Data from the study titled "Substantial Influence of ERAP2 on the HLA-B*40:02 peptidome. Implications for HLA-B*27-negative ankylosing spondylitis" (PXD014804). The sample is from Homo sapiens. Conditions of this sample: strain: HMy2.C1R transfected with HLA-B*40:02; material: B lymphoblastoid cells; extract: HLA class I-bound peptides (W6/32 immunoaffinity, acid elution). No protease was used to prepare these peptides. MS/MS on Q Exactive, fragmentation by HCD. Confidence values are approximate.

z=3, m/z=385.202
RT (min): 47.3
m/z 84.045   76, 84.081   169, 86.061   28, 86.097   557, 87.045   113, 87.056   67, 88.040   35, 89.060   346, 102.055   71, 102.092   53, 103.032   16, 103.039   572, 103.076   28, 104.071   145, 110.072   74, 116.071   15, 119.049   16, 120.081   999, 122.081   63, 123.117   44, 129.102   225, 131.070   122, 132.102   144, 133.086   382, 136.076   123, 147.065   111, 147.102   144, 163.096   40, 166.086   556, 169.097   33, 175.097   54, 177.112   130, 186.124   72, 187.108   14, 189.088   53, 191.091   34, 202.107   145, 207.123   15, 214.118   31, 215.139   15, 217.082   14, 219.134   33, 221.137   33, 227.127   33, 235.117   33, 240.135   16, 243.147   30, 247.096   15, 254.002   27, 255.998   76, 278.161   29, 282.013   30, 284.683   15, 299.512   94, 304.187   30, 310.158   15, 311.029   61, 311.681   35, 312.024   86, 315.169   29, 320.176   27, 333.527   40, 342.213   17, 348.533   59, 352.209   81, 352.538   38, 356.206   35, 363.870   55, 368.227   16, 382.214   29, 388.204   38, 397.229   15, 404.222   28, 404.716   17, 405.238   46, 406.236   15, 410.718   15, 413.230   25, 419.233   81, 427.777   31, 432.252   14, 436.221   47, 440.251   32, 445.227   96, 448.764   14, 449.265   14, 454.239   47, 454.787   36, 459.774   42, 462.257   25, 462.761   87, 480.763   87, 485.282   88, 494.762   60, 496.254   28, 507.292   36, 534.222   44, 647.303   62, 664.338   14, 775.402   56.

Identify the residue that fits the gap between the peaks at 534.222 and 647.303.
The spacing of 113.081 matches leucine or isoleucine (L/I), whose residue mass is 113.084.

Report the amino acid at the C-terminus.
F, phenylalanine.

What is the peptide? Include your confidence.
M[Oxidation]EKEIKNVF
Match confidence: 0.95

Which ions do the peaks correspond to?
84.045 is E-H2O immonium; 84.081 is K-NH3 immonium; 86.097 is L/I immonium; 87.056 is N immonium; 102.055 is E immonium; 120.081 is F immonium; 166.086 is y1; 342.213 is int KNV; 363.870 is precursor-CH4SO+++; 388.204 is b6++; 436.221 is b7-H2O++; 445.227 is b7++; 494.762 is b8++; 507.292 is y4; 534.222 is b4; 647.303 is b5; 775.402 is b6